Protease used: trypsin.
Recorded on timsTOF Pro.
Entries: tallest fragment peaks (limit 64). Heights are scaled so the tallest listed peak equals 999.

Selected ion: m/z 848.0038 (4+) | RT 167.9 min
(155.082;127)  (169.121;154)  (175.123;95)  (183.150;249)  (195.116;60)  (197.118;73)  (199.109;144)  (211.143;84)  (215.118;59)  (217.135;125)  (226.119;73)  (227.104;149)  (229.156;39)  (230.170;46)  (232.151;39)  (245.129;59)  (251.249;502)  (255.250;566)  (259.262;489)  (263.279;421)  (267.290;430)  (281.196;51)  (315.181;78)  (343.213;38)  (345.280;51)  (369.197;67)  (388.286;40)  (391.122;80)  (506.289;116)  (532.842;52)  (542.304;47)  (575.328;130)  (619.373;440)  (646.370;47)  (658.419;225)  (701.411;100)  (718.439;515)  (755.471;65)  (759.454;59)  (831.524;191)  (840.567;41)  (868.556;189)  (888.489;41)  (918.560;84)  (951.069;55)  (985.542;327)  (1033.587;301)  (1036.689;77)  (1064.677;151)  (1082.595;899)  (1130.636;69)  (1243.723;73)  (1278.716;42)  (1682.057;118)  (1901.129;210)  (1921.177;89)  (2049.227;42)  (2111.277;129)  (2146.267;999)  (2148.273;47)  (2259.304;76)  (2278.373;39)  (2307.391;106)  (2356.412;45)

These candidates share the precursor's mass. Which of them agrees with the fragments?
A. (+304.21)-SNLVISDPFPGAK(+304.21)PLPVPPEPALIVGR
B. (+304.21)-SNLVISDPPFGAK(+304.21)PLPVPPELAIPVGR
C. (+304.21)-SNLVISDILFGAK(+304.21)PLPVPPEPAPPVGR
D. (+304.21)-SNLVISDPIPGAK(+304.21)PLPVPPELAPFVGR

Option D. In terms of matched b and y ions, the counts are 8 for A, 8 for B, 7 for C and 23 for D.

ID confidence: very high
Annotation: 155.08 is internal-PG; 183.15 is internal-PI-CO; 199.11 is internal-PE-CO; 211.14 is internal-PI; 215.12 is y2-NH3; 217.14 is internal-PF-CO; 226.12 is internal-PGA; 227.10 is internal-PE; 245.13 is internal-PF; 506.29 is b2; 575.33 is y5; 619.37 is b3; 646.37 is y6; 658.42 is internal-PGAK(+304.21); 701.41 is b4-NH3; 718.44 is b4; 755.47 is internal-PGAK(+304.21)P; 759.45 is y7; 831.52 is b5; 868.56 is internal-PIPGAK(+304.21); 888.49 is y8; 918.56 is b6; 951.07 is b13 2+; 985.54 is y9; 1033.59 is b7; 1082.60 is y10; 1130.64 is b8; 1243.72 is b9; 1278.72 is y12; 1901.13 is b13; 1921.18 is y15; 2049.23 is y17; 2111.28 is b15; 2146.27 is y18; 2307.39 is b17; 2356.41 is y20